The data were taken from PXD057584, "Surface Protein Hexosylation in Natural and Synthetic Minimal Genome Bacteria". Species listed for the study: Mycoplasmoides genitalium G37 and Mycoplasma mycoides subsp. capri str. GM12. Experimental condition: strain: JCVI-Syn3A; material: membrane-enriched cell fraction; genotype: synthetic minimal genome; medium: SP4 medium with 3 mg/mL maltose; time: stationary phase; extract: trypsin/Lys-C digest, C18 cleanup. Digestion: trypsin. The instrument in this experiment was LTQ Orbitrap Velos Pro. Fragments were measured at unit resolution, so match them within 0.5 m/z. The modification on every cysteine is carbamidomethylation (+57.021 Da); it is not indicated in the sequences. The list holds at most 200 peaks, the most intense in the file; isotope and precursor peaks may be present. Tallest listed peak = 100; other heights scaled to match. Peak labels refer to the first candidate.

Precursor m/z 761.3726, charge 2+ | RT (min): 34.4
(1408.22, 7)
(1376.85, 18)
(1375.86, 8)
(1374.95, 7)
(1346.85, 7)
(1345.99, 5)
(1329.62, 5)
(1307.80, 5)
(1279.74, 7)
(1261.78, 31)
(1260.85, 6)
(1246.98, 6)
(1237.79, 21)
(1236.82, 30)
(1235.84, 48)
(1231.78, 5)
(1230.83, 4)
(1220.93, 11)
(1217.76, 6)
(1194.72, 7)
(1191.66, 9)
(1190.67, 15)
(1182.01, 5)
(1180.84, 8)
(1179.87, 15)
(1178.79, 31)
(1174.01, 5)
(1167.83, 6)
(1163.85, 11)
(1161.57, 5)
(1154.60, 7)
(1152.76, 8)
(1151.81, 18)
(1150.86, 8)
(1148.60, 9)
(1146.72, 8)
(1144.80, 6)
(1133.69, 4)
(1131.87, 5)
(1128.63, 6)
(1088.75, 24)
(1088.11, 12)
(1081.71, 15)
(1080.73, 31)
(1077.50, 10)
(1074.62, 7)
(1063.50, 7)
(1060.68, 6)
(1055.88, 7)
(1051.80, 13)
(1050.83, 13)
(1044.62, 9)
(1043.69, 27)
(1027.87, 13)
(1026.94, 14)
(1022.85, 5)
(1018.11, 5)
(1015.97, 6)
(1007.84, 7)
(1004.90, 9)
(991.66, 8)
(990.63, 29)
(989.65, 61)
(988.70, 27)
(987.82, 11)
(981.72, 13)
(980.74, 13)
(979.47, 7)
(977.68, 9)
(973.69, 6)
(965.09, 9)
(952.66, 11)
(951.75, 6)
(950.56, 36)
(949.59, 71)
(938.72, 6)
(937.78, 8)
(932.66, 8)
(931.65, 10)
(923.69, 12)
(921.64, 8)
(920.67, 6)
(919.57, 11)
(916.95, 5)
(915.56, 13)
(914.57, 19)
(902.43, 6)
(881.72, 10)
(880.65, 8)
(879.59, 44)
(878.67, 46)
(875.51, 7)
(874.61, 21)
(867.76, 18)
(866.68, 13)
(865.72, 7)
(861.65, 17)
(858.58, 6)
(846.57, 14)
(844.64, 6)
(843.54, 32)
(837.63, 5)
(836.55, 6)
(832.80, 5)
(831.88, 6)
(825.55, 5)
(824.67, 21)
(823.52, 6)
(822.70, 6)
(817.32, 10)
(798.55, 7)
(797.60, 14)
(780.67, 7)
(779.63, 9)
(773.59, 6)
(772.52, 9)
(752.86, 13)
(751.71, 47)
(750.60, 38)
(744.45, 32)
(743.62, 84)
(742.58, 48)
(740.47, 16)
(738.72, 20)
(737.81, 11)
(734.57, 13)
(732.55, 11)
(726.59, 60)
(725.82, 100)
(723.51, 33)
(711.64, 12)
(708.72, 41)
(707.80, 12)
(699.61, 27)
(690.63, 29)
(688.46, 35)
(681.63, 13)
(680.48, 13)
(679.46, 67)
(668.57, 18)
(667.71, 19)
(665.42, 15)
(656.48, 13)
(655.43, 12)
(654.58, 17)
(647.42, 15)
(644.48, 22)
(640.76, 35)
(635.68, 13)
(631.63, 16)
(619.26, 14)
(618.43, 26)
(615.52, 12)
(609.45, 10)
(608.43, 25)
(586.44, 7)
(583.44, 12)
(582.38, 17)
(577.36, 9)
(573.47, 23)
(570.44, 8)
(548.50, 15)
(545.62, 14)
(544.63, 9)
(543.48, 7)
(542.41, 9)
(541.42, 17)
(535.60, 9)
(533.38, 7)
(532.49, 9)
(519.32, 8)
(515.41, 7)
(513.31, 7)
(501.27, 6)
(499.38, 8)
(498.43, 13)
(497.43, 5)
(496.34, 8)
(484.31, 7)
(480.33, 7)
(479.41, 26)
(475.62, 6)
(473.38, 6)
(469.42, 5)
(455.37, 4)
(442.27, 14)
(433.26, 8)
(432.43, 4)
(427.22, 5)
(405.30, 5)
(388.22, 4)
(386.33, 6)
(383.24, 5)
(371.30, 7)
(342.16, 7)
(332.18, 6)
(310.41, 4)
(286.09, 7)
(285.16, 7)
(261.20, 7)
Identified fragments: y2 +NK (261.20), y4 +FA (479.41), y5 +E (608.43), y6 +A (679.46), y7 +A (750.60), y8 +Q (878.67), y9 +A (949.59), y10 +M (1080.73), y11 +A (1151.81), y12 +Q (1279.74), y12^2 (640.76), b3 +LEQ (371.30), b4 +A (442.27), b5 +M (573.47), b6 +A (644.48), b7 +Q (772.52), b8 +A (843.54), b9 +A (914.57), b10 +E (1043.69), b11 +F (1190.67), b12 +A (1261.78), b13 +N (1375.86), y11-18 (1133.69), y4 13C (480.33), y5 13C (609.45), y6 13C (680.48), b8 13C (844.64), b9 13C (915.56), y9 13C (950.56), b10 13C (1044.62), y10 13C (1081.71), y11 13C (1152.76), b11 13C (1191.66)
Sequence: LEQAMAQAAEFANK (confidence 99%)
Formula: C65H104N18O22S; Calculated monoisotopic mass: 1520.7293 Da; Error: +0.9 ppm; Intensity explained: 24%; Bonds covered: 12 of 13; Measured neutral mass: 1520.731 Da; Specificity: one end was not made by the enzyme; Order taken from the database: L1-E2